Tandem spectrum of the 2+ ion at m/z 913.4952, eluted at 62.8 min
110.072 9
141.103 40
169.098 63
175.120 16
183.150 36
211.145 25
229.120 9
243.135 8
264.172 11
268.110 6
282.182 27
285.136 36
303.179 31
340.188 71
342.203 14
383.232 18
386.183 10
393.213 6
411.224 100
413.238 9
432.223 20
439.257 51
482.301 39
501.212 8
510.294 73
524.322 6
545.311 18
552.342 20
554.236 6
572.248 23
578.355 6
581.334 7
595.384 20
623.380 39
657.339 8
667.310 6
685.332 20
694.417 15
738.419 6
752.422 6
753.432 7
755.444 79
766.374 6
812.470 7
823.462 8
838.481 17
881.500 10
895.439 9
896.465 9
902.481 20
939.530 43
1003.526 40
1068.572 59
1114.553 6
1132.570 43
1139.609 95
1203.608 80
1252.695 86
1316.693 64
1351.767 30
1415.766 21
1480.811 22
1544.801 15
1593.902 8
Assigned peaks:
m/z 175.120: y1
m/z 303.179: y2
m/z 432.223: y3
m/z 545.311: y4
m/z 755.444: y6
m/z 902.481: y7
m/z 1003.526: y8
m/z 1132.570: y9
m/z 1203.608: y10
m/z 1316.693: y11
m/z 1415.766: y12
m/z 1544.801: y13
m/z 169.098: b2
m/z 282.182: b3
m/z 411.224: b4
m/z 510.294: b5
m/z 623.380: b6
m/z 694.417: b7
m/z 823.462: b8
m/z 738.419: y6-17
m/z 838.481: y7-64
m/z 939.530: y8-64
m/z 1068.572: y9-64
m/z 1114.553: y9-18
m/z 1139.609: y10-64
m/z 1252.695: y11-64
m/z 1351.767: y12-64
m/z 1480.811: y13-64
m/z 264.172: b3-18
m/z 393.213: b4-18
m/z 141.103: a2
m/z 383.232: a4
m/z 482.301: a5
m/z 595.384: a6
m/z 881.500: p-64^2
m/z 183.150: int PI-28
m/z 211.145: int PI
m/z 229.120: int EV
m/z 243.135: int IE
m/z 340.188: int PIE
m/z 342.203: int IEV
m/z 413.238: int EVLA
m/z 439.257: int PIEV
m/z 552.342: int PIEVL
m/z 581.334: int PILEQ
Putative peptide: APIEVLAETM[Oxidation]PILEQR [0.99]
Chemical formula: C80H136N20O26S; Mass error: +5.6 ppm; Taxon: Saccharomyces cerevisiae; Observed mass: 1824.976 Da; Stretches of unproven order: A1-P2, P11-I12

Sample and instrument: Source organism: Saccharomyces cerevisiae. The sample: material: mitochondria; genotype: fmp40 deletion; method: Orbitrap Exploris 480, DDA positive mode. Digestion was done with trypsin. Fragment ions were generated by HCD.